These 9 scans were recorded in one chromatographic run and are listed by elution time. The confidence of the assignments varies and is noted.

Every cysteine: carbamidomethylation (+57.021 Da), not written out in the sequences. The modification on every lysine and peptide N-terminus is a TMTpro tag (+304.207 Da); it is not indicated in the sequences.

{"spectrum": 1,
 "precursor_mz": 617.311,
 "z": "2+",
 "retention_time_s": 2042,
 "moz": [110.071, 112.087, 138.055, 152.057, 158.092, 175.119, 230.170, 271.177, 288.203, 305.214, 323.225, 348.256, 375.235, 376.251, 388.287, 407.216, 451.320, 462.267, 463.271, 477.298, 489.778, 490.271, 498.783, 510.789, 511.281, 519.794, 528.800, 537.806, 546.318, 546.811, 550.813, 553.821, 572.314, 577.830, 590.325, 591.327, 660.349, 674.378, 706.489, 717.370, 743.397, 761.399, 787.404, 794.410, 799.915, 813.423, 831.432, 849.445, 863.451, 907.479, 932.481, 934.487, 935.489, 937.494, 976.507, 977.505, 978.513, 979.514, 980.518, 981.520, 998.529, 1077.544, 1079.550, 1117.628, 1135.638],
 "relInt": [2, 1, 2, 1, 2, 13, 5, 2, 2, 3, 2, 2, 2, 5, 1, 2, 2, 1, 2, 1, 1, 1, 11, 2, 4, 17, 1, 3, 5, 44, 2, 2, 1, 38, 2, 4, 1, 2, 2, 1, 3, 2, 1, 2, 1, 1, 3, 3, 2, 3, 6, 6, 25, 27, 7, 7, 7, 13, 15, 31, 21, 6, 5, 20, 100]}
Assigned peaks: 112.087 imm R-17, 158.092 y1-17, 175.119 y1, 271.177 y2-17, 288.203 y2, 305.214 tag ion, 348.256 a1, 375.235 y3, 376.251 b1, 462.267 y4, 477.298 b2, 546.318 b3-98, 572.314 y5-18, 590.325 y5, 674.378 b4-98
Peptide: ATS(ph)QSSIR 0.90

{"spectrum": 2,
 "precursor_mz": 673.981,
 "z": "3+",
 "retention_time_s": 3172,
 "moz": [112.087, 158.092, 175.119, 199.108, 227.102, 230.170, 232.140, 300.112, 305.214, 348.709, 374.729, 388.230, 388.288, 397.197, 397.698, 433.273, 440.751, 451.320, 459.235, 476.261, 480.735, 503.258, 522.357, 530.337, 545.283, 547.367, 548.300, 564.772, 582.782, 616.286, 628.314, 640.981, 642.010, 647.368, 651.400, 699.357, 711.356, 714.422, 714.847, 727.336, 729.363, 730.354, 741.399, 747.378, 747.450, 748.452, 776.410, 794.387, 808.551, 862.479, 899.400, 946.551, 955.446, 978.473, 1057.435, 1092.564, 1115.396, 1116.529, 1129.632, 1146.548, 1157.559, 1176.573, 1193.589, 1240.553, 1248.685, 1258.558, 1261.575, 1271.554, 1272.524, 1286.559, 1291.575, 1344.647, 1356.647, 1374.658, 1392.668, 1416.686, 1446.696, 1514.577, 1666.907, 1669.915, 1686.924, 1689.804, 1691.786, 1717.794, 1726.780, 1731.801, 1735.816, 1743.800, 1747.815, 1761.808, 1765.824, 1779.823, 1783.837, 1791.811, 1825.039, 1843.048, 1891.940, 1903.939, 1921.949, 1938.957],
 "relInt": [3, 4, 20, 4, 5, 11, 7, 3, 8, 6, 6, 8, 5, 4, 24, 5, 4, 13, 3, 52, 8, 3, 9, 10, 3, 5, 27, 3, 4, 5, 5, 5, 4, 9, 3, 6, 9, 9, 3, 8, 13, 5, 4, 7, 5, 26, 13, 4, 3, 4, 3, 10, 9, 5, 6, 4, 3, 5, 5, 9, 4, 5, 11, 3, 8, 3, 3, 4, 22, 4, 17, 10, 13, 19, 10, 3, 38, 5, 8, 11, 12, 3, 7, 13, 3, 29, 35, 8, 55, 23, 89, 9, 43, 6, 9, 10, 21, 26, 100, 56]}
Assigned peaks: 112.087 imm R-17, 158.092 y1-17, 175.119 y1, 232.140 y2, 305.214 tag ion, 433.273 b1, 459.235 y4-17, 476.261 y4, 545.283 y5-98, 548.300 b2, 647.368 b3, 729.363 y7-98, 776.410 b4, 1146.548 y10-98, 1176.573 b7-17, 1193.589 b7, 1374.658 y12-98, 1446.696 b10-98
Peptide: QDVETCRPSS(ph)PFGR 0.85 / QDVET(ph)CRPSSPFGR 0.10 / QDVETCRPS(ph)SPFGR 0.05
These differ only in where the modification sits.

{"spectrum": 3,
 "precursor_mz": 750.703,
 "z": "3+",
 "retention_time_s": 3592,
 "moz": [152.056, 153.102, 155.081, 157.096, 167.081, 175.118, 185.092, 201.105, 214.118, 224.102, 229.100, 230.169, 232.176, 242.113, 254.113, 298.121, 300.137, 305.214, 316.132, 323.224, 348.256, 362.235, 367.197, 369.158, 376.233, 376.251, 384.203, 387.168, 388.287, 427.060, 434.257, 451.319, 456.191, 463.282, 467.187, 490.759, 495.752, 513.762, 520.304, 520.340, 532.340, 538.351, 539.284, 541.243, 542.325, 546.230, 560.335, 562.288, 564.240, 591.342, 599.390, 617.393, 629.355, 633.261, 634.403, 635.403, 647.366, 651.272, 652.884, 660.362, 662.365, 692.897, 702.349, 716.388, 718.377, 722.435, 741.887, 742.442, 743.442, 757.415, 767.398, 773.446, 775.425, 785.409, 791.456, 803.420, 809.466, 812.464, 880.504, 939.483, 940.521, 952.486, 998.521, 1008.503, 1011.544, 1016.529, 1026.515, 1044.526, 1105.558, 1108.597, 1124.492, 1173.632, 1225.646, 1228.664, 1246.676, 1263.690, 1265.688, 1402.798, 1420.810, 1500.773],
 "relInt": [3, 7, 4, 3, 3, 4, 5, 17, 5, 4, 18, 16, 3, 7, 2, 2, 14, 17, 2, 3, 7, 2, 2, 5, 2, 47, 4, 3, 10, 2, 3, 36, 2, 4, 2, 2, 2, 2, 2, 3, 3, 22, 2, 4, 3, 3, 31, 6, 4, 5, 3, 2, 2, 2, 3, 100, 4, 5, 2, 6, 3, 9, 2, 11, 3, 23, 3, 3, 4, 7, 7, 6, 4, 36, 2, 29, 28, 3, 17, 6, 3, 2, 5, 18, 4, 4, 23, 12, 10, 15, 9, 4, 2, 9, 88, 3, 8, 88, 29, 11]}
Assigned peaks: 224.102 int PGS-18, 242.113 int PGS, 298.121 int SPM-18, 300.137 int PMA, 305.214 tag ion, 316.132 int SPM, 348.256 a1, 376.251 b1, 387.168 int SPMA, 451.319 y1, 520.340 y2-18, 532.340 a3, 538.351 y2, 541.243 int PGSPMA, 542.325 b3-18, 560.335 b3, 617.393 y3-18, 629.355 b4-18, 635.403 y3, 647.366 b4, 716.388 b5-18, 722.435 y4, 791.456 y5-18, 803.420 b6-98, 809.466 y5, 880.504 y6, 1011.544 y7, 1044.526 b9-98, 1108.597 y8, 1124.492 b9-18
Peptide: APSSSS(ph)PGSPMASSPSK 0.65 / APSSS(ph)SPGSPMASSPSK 0.30
These differ only in where the modification sits.

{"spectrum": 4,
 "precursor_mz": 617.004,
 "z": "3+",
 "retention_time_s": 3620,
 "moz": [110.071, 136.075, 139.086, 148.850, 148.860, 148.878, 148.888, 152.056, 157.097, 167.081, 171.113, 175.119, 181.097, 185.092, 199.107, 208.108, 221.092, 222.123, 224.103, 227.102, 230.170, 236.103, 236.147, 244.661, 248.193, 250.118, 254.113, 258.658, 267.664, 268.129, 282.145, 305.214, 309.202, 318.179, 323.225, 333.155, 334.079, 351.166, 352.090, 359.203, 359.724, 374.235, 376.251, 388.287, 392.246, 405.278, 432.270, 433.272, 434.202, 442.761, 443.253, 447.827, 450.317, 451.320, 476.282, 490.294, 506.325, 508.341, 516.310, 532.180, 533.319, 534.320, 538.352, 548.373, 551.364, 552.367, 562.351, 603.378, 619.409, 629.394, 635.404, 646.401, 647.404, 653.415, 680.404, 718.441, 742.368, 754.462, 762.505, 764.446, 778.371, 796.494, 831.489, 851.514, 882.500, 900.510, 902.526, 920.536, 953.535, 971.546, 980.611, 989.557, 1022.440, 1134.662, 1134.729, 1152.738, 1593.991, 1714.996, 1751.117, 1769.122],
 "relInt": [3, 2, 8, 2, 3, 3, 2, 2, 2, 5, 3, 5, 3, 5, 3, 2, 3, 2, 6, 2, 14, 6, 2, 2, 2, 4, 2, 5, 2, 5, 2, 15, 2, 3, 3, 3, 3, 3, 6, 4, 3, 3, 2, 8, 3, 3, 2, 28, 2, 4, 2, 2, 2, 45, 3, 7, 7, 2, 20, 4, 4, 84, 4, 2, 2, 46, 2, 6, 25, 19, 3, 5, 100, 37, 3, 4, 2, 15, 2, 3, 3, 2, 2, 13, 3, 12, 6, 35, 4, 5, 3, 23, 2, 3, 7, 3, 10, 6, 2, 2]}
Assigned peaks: 157.097 int PS-28, 167.081 int PS-18, 171.113 int PT-28, 181.097 int PT-18, 185.092 int PS, 199.107 int PT, 305.214 tag ion, 334.079 int PSS(ph)-18, 352.090 int PSS(ph), 405.278 a1, 433.272 b1, 451.320 y1, 506.325 a2, 516.310 b2-18, 534.320 b2, 552.367 y2, 619.409 a3, 629.394 b3-18, 635.404 y3-18, 647.404 b3, 653.415 y3, 754.462 y4, 831.489 b5, 851.514 y5, 900.510 b6-98, 920.536 y6-98
Peptide: QTLPSS(ph)PTTTK 0.98

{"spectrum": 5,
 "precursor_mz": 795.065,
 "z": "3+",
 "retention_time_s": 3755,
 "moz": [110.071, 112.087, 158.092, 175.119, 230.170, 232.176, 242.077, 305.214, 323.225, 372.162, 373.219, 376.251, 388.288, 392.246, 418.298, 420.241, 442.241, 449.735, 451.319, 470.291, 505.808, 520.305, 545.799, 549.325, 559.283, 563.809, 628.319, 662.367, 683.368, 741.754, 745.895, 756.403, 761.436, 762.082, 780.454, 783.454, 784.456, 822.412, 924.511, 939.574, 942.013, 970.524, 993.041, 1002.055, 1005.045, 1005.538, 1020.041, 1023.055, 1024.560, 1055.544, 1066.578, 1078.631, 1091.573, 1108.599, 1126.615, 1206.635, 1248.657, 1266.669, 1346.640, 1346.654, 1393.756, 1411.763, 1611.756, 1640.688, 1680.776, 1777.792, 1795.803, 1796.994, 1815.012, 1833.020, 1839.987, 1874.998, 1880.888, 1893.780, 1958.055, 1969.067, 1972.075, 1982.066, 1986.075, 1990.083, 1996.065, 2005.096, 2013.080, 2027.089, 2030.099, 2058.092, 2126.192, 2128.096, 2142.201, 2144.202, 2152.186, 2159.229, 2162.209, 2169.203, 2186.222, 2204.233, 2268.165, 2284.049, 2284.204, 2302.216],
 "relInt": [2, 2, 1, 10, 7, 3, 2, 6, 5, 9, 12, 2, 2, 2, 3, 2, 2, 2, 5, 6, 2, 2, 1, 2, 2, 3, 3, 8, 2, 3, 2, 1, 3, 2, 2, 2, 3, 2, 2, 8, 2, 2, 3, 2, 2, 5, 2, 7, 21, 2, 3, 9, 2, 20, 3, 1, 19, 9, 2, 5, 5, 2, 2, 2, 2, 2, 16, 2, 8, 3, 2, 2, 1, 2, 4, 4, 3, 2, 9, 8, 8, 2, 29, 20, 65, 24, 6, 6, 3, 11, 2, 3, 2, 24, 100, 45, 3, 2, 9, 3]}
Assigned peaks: 112.087 imm R-17, 158.092 y1-17, 175.119 y1, 305.214 tag ion, 373.219 y3, 392.246 b1, 442.241 y4-98, 449.735 y7-98^2, 470.291 b3^2, 505.808 b4^2, 628.319 y5-98, 780.454 b9-98^2, 939.574 b3, 1108.599 y9-98, 1346.640 y11-98
Peptide: SKDAS(ph)PINRWS(ph)PTR 0.90

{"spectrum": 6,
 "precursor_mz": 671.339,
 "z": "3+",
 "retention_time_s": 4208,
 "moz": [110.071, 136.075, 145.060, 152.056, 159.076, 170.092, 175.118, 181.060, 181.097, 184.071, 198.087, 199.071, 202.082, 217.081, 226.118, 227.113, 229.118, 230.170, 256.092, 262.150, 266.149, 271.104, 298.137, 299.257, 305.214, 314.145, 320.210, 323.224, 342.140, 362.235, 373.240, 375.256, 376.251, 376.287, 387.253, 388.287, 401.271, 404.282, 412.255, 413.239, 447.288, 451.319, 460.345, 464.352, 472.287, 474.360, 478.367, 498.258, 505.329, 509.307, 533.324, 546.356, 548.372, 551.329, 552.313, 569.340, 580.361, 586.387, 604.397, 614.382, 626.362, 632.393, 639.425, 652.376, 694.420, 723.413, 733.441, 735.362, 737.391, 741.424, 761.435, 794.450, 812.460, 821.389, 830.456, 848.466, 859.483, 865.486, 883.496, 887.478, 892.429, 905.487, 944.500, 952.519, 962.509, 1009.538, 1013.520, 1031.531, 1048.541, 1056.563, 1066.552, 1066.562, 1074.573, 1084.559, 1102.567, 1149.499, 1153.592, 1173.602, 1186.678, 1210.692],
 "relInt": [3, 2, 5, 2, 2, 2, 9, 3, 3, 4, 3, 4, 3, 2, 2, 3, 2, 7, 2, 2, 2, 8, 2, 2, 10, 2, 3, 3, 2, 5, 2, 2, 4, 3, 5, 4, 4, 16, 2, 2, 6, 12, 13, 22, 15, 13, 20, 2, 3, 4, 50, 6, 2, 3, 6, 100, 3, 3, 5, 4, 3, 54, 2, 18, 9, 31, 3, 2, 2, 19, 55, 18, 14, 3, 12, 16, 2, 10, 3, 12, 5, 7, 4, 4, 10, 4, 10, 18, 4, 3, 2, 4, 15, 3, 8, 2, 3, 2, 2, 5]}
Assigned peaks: 145.060 int SG, 159.076 int SA, 175.118 y1, 184.071 int SGG-18, 199.071 int ES-18, 202.082 int SGG, 217.081 int ES, 229.118 int EV, 262.150 y2, 305.214 tag ion, 376.287 a1, 404.282 b1, 472.287 y4, 505.329 a2, 533.324 b2, 551.329 y5-18, 552.313 y5-17, 569.340 y5, 604.397 a3, 614.382 b3-18, 632.393 b3, 652.376 y6-98, 723.413 y7-98, 733.441 a4, 761.435 b4, 794.450 y8-98, 821.389 y7, 830.456 b5-18, 848.466 b5, 865.486 y9-98, 887.478 b6-18, 892.429 y8, 905.487 b6, 944.500 b7-18, 952.519 y10-98, 962.509 b7, 1009.538 y11-98, 1031.531 b8-18, 1066.562 y12-98, 1102.567 b9-18, 1153.592 y13-98, 1173.602 b10-18
Peptide: VEVESGGSAAAT(ph)PPLSR 0.90 / VEVESGGS(ph)AAATPPLSR 0.05
These differ only in where the modification sits.

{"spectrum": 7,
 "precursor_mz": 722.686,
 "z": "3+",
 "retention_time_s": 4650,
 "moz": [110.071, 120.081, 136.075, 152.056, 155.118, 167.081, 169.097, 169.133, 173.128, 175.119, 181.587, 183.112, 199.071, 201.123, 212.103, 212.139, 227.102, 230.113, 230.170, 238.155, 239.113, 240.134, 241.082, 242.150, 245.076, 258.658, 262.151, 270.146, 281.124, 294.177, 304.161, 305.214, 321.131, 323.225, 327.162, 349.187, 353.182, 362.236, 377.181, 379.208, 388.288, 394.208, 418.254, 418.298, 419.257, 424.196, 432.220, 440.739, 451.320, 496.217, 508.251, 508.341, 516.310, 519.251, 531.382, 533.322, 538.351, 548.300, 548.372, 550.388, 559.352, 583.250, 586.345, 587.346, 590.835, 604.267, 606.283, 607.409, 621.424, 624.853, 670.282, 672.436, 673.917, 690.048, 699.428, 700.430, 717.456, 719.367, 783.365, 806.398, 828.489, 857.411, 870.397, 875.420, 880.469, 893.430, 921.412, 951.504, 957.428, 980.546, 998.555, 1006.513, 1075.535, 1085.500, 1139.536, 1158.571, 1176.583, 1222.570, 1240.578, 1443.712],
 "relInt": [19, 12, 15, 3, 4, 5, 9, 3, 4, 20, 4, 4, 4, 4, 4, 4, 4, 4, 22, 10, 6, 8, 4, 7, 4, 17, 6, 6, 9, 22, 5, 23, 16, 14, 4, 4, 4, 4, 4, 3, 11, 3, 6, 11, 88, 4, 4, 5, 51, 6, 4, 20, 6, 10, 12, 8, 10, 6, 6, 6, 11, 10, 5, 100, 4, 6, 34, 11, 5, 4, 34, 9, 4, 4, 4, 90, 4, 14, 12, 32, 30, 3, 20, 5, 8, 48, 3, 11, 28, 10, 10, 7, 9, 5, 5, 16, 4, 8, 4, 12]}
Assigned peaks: 175.119 y1, 262.151 y2, 305.214 tag ion, 419.257 b1, 432.220 y4-64, 496.217 y4, 516.310 b2, 519.251 y5-64, 559.352 a3, 583.250 y5, 587.346 b3, 606.283 y6-64, 670.282 y6, 672.436 a4, 700.430 b4, 719.367 y7-64, 783.365 y7, 806.398 y8-64, 828.489 b5, 870.397 y8, 893.430 y9-64, 957.428 y9, 998.555 b7-98, 1006.513 y10-64, 1139.536 y11-98, 1240.578 y12-98
Peptide: NPALQTS(ph)LSSLSSSM(ox)SR 0.80 / NPALQT(ph)SLSSLSSSM(ox)SR 0.15
These differ only in where the modification sits.

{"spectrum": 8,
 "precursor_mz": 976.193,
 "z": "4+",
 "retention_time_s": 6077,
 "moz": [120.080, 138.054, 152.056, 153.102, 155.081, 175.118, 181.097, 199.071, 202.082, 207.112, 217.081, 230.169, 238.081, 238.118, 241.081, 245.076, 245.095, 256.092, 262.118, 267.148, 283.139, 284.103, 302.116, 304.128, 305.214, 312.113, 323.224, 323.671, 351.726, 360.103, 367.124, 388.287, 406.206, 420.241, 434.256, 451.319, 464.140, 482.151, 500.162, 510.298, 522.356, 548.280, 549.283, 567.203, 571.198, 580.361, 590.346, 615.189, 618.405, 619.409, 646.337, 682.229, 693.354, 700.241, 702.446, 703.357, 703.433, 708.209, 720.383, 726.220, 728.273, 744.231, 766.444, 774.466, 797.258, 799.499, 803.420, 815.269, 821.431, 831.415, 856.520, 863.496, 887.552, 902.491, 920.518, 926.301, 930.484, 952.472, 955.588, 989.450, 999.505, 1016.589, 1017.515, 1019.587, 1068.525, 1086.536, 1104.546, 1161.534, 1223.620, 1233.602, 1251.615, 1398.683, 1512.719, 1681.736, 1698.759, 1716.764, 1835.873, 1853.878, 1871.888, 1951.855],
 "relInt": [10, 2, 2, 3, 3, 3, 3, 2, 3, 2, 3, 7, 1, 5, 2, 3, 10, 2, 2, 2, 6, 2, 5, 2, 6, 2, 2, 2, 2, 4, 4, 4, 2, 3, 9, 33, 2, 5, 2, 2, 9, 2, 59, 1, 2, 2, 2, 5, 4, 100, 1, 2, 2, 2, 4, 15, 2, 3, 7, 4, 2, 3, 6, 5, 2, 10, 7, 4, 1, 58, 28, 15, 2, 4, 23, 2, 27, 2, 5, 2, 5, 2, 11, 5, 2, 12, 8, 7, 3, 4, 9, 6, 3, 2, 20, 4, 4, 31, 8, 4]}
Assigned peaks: 120.080 imm F, 155.081 int PG, 199.071 int ES-18, 217.081 int ES, 245.076 int ED, 245.095 int PM(ox), 262.118 int FN, 283.139 int PGQ, 302.116 int GPM(ox), 305.214 tag ion, 360.103 int DED, 434.256 b1, 451.319 y1, 510.298 y7^2, 522.356 y2, 549.283 b2, 619.409 y3, 646.337 b3, 702.446 y4-64, 703.357 b4, 766.444 y4, 799.499 y5-64, 803.420 a5, 831.415 b5, 856.520 y6-64, 863.496 y5, 902.491 a6, 920.518 y6, 930.484 b6, 955.588 y7-64, 999.505 b7-18, 1017.515 b7, 1019.587 y7, 1086.536 b8-18, 1104.546 b8, 1223.620 a9, 1233.602 b9-18, 1251.615 b9, 1398.683 b10, 1512.719 b11
Peptide: EDPGQVSSFFNS(ph)EEAESGEDEDIVGPM(ox)PAK 0.50 / EDPGQVSSFFNSEEAES(ph)GEDEDIVGPM(ox)PAK 0.45
These differ only in where the modification sits.

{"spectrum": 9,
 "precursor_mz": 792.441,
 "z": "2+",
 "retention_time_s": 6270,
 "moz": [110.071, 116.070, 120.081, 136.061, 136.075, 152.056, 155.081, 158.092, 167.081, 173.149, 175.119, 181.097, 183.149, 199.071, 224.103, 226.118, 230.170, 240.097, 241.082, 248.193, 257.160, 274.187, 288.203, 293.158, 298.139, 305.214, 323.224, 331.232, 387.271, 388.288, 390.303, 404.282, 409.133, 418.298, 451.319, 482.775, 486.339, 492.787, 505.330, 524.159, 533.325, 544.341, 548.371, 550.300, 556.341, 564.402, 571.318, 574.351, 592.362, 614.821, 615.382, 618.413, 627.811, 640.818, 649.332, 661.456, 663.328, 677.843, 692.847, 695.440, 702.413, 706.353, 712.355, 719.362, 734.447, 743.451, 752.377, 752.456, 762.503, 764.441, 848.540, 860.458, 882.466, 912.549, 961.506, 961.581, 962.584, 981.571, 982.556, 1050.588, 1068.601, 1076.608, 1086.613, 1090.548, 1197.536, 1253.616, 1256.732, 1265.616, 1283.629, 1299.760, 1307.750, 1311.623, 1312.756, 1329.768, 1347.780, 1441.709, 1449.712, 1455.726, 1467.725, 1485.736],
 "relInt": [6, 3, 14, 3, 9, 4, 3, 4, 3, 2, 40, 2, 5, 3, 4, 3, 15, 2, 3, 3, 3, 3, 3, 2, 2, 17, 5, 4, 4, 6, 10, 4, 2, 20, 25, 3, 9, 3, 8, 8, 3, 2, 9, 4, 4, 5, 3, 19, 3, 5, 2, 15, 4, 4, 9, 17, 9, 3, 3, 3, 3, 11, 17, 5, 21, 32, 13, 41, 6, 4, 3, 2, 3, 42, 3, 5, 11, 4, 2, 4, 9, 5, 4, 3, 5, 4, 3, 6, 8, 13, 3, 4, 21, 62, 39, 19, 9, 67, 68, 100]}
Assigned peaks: 158.092 y1-17, 175.119 y1, 257.160 y2-17, 274.187 y2, 305.214 tag ion, 387.271 y3, 390.303 a1, 418.298 b1, 486.339 y4, 505.330 b2, 574.351 b3-98, 615.382 y5, 702.413 y6, 743.451 precursor-98^2, 882.466 b5, 912.549 y8, 981.571 y9-98, 1068.601 y10-98
Peptide: LSS(ph)PLSEVIVR 0.99

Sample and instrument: The biological source of the sample is Mus musculus. The sample: material: chondrocytes; extract: phosphopeptide enriched (Fe-NTA); fraction: 11. The sample was digested using trypsin. The instrument in this experiment was Orbitrap Fusion Lumos.